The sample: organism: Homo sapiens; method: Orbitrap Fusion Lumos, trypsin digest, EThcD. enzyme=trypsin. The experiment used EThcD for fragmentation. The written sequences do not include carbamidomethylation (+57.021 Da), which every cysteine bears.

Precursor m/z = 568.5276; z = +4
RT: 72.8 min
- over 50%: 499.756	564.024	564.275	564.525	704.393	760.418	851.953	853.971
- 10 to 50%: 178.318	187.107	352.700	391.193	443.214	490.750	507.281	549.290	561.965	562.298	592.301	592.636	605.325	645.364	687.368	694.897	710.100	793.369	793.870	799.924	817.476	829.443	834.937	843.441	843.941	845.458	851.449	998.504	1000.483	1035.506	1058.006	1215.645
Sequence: EGYFCADIKDSKPGAPVFNR
Confidence in the match: 90%
Precursor mass error: +1.0 ppm
Explained intensity: 23%
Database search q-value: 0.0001
Measured neutral mass: 2270.081 Da
Order taken from the database: E1-F4, A6-G14, A15-F18, N19-R20
Identified fragments:
  592.301 y(16)+++
  687.368 z(6)
  799.924 z(15)++
  793.369 c(14)++
  1000.483 c(18)++
  564.024 precursor-H2O++++
  564.275 precursor-NH3++++
  564.525 precursor-NH3++++ iso1
  592.636 y(16)+++ iso1
  793.870 c(14)++ iso1